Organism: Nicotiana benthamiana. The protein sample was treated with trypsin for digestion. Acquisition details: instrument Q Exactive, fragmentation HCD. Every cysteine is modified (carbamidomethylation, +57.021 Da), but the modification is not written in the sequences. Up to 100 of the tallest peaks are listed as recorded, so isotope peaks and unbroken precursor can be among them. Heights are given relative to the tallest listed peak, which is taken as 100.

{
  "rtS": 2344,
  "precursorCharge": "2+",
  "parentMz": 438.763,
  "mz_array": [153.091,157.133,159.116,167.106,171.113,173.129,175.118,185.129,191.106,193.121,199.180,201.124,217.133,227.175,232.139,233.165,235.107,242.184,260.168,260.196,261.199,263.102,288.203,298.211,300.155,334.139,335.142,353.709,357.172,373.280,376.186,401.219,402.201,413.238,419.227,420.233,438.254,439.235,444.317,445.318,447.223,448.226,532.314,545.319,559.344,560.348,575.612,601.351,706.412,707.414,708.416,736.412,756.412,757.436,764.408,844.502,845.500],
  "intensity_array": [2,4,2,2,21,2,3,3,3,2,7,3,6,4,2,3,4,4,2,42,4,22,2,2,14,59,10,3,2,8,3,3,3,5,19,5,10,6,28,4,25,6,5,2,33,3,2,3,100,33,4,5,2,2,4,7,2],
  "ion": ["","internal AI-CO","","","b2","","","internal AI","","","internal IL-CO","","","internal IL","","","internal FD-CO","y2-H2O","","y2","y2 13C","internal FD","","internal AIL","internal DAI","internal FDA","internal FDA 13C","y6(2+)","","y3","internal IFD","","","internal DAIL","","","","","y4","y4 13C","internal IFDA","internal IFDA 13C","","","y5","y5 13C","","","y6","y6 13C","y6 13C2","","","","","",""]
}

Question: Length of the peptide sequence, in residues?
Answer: Number of residues: 8.

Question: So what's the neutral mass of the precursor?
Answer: Neutral mass = 2 × (m/z − 1.00728) = 875.511 Da.

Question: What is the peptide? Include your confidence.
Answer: GIFDAILK
Posterior probability: 0.98

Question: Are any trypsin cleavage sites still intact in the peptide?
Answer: Zero.

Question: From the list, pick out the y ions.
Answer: y2, y3, y4, y5 and y6.

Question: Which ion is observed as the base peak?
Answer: The peak at m/z 706.412 belongs to y6, i.e. the last 6 residues (FDAILK), charge 1+.